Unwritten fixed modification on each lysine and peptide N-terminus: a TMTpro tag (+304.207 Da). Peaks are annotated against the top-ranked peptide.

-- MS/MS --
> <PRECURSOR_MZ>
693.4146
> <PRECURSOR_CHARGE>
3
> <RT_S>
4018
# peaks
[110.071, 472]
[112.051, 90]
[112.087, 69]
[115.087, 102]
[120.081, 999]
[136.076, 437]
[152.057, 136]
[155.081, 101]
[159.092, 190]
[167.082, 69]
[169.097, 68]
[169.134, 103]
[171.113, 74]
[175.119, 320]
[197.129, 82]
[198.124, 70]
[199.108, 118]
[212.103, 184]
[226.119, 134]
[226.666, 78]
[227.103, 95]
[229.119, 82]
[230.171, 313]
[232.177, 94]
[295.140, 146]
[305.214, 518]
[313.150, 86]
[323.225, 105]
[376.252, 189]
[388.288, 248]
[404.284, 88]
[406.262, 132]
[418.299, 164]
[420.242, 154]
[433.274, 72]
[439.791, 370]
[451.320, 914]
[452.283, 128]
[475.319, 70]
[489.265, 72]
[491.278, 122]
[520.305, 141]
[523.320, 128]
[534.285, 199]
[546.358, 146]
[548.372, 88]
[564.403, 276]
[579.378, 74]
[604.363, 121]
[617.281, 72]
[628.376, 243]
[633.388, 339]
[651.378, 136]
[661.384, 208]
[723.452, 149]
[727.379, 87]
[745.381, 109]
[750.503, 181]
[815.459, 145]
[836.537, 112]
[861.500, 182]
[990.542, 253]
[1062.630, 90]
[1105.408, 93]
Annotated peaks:
451.320  y1 +K
564.403  y2 +L
750.503  y4 +SV
406.262  b1 +T
520.305  b2 +N
633.388  b3 +L
861.500  b5 +LD
990.542  b6 +E
295.140  internal-PQS-H2O
313.150  internal-PQS
305.214  cleaved tag
Leading candidate: TNLLDELPQSVLK (very strong, 99%)
Mods: only the fixed ones
Formula: C81[13C]14H162N18[15N]4O28
Mass error: -2.9 ppm
Backbone bonds with an ion: 8 of 12
Protein match: Serine/threonine-protein kinase VRK2 (VRK2, Q86Y07)
Location: 265-277
Species: Homo sapiens
Observed mass: 2077.222 Da

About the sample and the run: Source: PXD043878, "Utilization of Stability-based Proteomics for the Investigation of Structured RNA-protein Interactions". The analysed material came from Homo sapiens. Experimental condition: strain: LNCaP; material: nuclear lysate. Proteolysis: trypsin. The mass spectrometer used was Orbitrap Exploris 480, with HCD as the fragmentation method.